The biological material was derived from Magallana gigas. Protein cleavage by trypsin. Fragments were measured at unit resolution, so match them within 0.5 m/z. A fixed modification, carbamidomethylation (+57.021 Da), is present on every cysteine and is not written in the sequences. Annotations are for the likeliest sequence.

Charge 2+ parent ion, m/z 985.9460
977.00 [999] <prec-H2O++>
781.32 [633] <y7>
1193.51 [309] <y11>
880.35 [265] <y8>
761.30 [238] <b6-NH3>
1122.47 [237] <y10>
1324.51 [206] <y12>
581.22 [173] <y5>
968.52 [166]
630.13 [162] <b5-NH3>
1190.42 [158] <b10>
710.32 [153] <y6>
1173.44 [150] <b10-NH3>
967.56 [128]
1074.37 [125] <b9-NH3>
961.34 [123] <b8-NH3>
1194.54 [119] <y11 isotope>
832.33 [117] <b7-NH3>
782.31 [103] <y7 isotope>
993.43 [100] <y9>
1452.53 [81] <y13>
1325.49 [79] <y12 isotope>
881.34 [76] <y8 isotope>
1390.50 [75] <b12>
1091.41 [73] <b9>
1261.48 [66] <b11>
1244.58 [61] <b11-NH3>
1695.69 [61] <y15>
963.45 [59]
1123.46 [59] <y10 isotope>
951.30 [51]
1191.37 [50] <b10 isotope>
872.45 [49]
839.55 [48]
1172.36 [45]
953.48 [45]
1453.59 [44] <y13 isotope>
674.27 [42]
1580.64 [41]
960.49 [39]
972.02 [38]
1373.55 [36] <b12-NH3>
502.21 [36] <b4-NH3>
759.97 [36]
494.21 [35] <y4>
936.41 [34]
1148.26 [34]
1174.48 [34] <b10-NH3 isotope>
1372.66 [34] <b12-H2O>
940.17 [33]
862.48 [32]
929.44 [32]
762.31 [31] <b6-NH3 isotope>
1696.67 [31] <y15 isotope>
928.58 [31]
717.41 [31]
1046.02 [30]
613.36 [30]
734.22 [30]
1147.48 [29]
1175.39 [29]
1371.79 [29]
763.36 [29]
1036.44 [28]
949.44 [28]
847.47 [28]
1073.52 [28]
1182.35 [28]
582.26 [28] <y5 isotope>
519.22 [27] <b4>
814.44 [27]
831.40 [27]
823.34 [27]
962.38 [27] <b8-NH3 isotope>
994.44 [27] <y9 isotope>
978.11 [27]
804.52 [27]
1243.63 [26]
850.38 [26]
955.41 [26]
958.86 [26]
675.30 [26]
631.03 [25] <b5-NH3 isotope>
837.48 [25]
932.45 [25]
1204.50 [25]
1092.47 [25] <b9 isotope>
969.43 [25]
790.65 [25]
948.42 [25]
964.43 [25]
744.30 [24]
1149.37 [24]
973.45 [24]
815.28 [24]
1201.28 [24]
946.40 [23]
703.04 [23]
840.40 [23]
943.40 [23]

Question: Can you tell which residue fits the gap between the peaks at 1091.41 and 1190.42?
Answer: With a residue mass of 99.07, valine (V) matches the gap of 99.01.

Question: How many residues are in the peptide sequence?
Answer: 17 residues.

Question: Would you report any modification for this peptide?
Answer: No.

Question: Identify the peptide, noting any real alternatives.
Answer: QFDQQMAELVAESMESK - 0.99

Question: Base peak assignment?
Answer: m/z 977.00 is assigned as prec-H2O++, that is, the whole peptide after loss of water.

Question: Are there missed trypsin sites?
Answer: No, none.

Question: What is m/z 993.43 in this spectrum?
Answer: That's y9 at m/z 993.43, in other words the last 9 residues (LVAESMESK), charge 1+.